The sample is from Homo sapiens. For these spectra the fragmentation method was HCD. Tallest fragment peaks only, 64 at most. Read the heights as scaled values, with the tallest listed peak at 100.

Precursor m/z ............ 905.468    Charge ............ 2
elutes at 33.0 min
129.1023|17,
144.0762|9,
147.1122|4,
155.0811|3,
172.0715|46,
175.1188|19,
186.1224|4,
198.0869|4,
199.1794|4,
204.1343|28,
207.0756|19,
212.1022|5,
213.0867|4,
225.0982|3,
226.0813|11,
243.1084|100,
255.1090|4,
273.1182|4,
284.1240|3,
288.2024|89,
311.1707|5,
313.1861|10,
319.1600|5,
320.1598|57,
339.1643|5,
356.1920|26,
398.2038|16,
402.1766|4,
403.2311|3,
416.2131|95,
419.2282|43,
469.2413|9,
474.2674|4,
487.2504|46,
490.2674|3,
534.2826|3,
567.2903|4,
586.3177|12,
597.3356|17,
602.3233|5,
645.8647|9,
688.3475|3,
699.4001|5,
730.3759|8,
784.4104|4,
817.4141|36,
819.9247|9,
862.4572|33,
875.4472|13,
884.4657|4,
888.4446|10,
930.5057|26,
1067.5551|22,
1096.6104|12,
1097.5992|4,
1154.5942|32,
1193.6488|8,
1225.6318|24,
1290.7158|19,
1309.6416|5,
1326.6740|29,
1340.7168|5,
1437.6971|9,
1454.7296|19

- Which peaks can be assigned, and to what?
  175.1188 y1 +R
288.2024 y2 +L
403.2311 y3 +D
474.2674 y4 +A
602.3233 y5 +Q
730.3759 y6 +Q
817.4141 y7 +S
930.5057 y8 +L
1067.5551 y9 +H
534.2826 y9^2+
1154.5942 y10 +S
1225.6318 y11 +A
1326.6740 y12 +T
1454.7296 y13 +Q
784.4104 y14^2+ +L
819.9247 y15^2+ +A
172.0715 b1 +[Carbamyl]-Q
243.1084 b2 +A
356.1920 b3 +L
1309.6416 y12-NH3
1437.6971 y13-NH3
225.0982 b2-H2O
226.0813 b2-NH3
339.1643 b3-NH3
567.2903 b5-H2O
144.0762 a1
313.1861 int ALQ

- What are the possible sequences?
  [Carbamyl]-QALQTASHLSQQADLR
P(correct): 0.99
Alternative assignments: nothing close

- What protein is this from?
  Dolichyl-diphosphooligosaccharide--protein glycosyltransferase subunit 2 (RPN2, P04844), residues 163 to 178.